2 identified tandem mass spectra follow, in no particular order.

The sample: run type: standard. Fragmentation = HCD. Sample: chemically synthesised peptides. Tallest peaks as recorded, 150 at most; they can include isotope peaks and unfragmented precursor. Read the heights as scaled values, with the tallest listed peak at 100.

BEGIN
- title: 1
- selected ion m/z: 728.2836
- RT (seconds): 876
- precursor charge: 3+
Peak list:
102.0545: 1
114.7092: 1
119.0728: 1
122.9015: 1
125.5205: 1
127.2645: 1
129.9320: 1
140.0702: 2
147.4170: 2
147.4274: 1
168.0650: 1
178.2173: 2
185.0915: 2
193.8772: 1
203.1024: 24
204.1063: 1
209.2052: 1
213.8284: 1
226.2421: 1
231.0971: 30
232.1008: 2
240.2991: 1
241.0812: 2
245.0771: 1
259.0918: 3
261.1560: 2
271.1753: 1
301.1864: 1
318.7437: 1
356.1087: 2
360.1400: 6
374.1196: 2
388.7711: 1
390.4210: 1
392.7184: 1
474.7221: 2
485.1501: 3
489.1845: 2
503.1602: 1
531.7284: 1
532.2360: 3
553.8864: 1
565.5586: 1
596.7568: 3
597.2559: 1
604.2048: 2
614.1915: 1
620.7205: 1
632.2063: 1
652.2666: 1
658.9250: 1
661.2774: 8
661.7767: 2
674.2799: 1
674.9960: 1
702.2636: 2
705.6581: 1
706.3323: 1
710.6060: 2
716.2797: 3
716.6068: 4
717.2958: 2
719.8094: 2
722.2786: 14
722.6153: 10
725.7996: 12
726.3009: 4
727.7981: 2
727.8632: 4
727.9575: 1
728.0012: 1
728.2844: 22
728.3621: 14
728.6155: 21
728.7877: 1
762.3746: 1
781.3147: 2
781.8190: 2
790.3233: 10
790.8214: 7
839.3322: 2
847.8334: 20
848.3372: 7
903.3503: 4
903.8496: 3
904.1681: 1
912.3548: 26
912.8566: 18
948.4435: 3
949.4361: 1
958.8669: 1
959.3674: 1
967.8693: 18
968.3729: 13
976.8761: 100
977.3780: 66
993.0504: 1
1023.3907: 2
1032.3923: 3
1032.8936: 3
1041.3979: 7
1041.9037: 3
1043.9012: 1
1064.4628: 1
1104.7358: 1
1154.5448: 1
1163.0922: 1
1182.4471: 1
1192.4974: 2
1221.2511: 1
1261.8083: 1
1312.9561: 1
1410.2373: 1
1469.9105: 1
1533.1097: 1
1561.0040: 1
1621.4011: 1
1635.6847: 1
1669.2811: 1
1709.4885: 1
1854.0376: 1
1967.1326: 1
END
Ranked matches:
#1 TEEEDEEEEDGEESREGGK (confidence 99%)
Peak annotations: 976.8761: y17^2, 977.3780: y17^2+i, 231.0971: b2, 912.3548: y16^2, 203.1024: a2, 728.2844: prec^3, 728.6155: prec^3+i, 847.8334: y15^2, 967.8693: y17-H2O^2, 912.8566: y16^2+i, 722.2786: prec-H2O^3, 968.3729: y17-H2O^2+i, 725.7996: y13^2, 722.6153: prec-H2O^3+i, 790.3233: y14^2, 661.2774: y12^2, 1041.3979: y18^2, 848.3372: y15^2+i, 790.8214: y14^2+i, 360.1400: b3, 726.3009: y13^2+i, 903.3503: y16-H2O^2, 903.8496: y16-H2O^2+i, 596.7568: y11^2, 1032.8936: y18-H2O^2+i, 948.4435: y9, 1041.9037: y18^2+i, 259.0918: int(EE), 532.2360: y10^2, 1032.3923: y18-H2O^2, 474.7221: y9^2, 241.0812: int(EE-H2O), 781.3147: y14-H2O^2, 261.1560: y3, 374.1196: int(EED), 661.7767: y12^2+i, 1192.4974: y11, 781.8190: y14-H2O^2+i, 604.2048: b5, 489.1845: b4, 232.1008: b2+i, 356.1087: int(EED-H2O), 762.3746: y7, 503.1602: int(EEED), 652.2666: y12-H2O^2, 597.2559: y11^2+i, 245.0771: int(ED), 204.1063: a2+i, 102.0545: imm(E)

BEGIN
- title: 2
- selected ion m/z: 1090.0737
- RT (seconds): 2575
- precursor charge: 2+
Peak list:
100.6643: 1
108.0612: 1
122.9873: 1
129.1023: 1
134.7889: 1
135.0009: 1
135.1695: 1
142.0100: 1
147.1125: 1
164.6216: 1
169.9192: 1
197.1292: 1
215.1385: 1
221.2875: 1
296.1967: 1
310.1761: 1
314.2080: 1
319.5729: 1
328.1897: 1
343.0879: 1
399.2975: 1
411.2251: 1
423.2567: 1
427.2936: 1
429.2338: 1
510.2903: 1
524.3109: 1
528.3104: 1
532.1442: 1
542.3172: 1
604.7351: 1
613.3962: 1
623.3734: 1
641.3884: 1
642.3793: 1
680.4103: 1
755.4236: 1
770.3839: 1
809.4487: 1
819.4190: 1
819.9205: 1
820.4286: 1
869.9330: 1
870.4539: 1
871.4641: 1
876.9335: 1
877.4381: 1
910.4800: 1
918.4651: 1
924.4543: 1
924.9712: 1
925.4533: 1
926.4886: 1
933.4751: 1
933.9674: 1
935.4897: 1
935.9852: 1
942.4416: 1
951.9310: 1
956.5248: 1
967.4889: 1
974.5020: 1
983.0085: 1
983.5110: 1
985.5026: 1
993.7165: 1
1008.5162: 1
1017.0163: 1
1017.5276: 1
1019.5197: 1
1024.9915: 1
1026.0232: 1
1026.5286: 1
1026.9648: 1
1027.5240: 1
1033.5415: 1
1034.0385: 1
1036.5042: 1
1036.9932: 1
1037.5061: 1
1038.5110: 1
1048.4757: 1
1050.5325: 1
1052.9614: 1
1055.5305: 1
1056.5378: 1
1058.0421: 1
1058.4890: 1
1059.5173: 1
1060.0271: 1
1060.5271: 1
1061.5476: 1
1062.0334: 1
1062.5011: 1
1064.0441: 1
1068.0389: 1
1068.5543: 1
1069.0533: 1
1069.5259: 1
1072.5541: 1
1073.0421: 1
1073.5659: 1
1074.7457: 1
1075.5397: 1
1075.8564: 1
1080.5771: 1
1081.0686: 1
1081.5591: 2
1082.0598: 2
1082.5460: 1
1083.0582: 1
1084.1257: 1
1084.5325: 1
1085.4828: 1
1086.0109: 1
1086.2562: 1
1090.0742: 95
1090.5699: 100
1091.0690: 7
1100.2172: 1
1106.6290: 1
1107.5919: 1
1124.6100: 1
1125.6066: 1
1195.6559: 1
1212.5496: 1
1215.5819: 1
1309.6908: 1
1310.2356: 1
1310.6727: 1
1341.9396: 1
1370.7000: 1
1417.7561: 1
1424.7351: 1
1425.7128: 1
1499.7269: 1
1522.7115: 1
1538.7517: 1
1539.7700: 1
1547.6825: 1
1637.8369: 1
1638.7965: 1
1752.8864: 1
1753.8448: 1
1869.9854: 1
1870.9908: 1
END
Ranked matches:
#1 ITVLDVNDNAPAFERTIYK (confidence 99%)
Peak annotations: 1090.5699: prec^2+i, 1090.0742: prec^2, 1091.0690: prec^2+2i, 1081.5591: prec-NH3^2, 1082.0598: prec-NH3^2+i, 1124.6100: y9, 1081.0686: prec-H2O^2, 819.4190: y14^2, 1309.6908: y11, 870.4539: b8, 819.9205: y14^2+i, 310.1761: y2, 1055.5305: b10, 1538.7517: y13, 1125.6066: y9+i, 983.0085: y17^2, 296.1967: b3-H2O, 933.4751: y16^2, 983.5110: y17^2+i, 542.3172: b5, 1017.0163: b18^2, 680.4103: y5, 1195.6559: y10, 1752.8864: y15, 1637.8369: y14, 623.3734: b6-H2O, 876.9335: y15^2, 1869.9854: b17, 641.3884: b6, 524.3109: y4, 809.4487: y6, 314.2080: b3, 1424.7351: y12, 935.4897: b17^2, 877.4381: y15^2+i, 1033.5415: y18^2, 871.4641: b8+i, 1056.5378: b10+i, 935.9852: b17^2+i, 1008.5162: b18-NH3^2, 1870.9908: b17+i, 755.4236: b7, 869.9330: b16-H2O^2, 215.1385: b2, 1034.0385: y18^2+i, 956.5248: y7, 924.9712: y16-NH3^2, 423.2567: y3, 427.2936: b4, 924.4543: y16-H2O^2, 399.2975: a4, 820.4286: y14^2+2i, 1107.5919: y9-NH3, 328.1897: int(VLD), 1638.7965: b15-NH3, 147.1125: y1, 429.2338: int(TVLD), 1370.7000: b13, 967.4889: b9-NH3, 1499.7269: b14, 974.5020: y17-NH3^2, 613.3962: a6, 926.4886: b17-H2O^2, 197.1292: b2-H2O, 129.1023: y1-H2O